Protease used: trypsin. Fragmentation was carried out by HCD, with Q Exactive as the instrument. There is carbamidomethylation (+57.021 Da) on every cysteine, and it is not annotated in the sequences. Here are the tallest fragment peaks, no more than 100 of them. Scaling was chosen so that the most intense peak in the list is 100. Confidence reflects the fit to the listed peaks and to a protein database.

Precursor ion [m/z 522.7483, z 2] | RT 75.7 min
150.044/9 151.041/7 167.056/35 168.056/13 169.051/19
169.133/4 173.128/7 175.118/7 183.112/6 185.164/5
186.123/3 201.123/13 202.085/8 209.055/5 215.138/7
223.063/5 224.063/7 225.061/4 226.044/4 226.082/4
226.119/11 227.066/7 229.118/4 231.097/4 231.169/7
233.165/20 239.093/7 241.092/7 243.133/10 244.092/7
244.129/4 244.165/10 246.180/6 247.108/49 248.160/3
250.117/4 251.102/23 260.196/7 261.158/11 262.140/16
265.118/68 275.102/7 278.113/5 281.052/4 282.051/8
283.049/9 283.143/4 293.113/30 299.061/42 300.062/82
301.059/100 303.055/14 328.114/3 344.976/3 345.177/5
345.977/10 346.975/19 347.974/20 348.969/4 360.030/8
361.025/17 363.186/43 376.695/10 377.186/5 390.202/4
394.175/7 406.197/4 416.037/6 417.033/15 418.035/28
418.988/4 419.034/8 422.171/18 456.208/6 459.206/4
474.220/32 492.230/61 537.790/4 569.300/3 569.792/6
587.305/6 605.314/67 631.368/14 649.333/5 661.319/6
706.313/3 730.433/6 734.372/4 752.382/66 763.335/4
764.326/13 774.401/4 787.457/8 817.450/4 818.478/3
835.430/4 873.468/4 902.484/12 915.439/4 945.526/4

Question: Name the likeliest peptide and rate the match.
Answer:
  EYFLETDK - confident

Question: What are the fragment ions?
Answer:
265.118 a2
605.314 y5
752.382 y6
492.230 y4
363.186 y3
474.220 y4-H2O
293.113 b2
422.171 b3-H2O
262.140 y2
376.695 y6^2
275.102 b2-H2O
587.305 y5-H2O
345.177 y3-H2O
390.202 internal FLE
734.372 y6-H2O
915.439 y7
459.206 internal LETD
244.129 y2-H2O

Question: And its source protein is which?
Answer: Heterodisulfide reductase subunit B (hdrB, O66718), residues 105 to 112.

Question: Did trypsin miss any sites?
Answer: There are none.

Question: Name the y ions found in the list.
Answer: y2, y3, y4, y5, y6 and y7.